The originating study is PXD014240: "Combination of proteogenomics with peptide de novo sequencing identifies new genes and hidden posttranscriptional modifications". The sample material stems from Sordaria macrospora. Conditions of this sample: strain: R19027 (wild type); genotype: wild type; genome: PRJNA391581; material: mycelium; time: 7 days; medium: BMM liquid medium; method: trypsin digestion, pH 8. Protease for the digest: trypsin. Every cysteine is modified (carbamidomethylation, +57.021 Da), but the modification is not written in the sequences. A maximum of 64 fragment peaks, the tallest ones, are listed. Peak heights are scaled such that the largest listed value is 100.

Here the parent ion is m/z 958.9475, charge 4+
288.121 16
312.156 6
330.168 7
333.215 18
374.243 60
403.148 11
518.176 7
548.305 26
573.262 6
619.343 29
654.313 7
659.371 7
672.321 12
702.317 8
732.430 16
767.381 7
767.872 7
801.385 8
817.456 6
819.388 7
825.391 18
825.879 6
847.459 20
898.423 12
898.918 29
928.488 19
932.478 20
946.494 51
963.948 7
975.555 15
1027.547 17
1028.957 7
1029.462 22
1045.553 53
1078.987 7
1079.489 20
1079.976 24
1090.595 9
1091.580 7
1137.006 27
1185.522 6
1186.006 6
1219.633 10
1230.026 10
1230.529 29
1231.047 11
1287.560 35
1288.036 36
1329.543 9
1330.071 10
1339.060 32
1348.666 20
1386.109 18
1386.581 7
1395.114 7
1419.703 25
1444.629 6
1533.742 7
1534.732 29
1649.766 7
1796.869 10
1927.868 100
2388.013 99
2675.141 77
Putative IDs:
  IIFLGDGTEVLTDADDTEMFDN[+0.9840]AEEDKDLASQVSK [secure]
Chemical formula: C163H254N38O66S
Calculated mass: 3831.7408 Da
Precursor error: +5.2 ppm
Share of listed intensity explained: 77%
Bond coverage: 26 of 34
Observed mass: 3831.761 Da
Stretches of unproven order: I1-F3, L4-D6, G7-T8, S31-Q32, V33-K35
Ion assignments:
288.121: GTE internal
312.156: TEV-H2O internal
330.168: TEV internal
333.215: y3
374.243: b3
403.148: DGTE internal
548.305: y5
619.343: y6
659.371: b6
732.430: y7
767.872: y14++
817.456: b8
825.391: y15++
847.459: y8
898.918: y16++
928.488: b9-H2O
946.494: b9
975.555: y9
1027.547: b10-H2O
1028.957: y18++
1045.553: b10
1079.489: y19++
1090.595: y10
1137.006: y20++
1185.522: y21-H2O++
1186.006: y21-NH3++
1219.633: y11
1230.026: y22++
1230.529: y22++ M+1
1287.560: y23++
1329.543: y24-NH3++
1348.666: y12
1386.109: y25-NH3++
1419.703: y13
1534.732: y14
1649.766: y15
1927.868: y17
2388.013: y21
2675.141: y24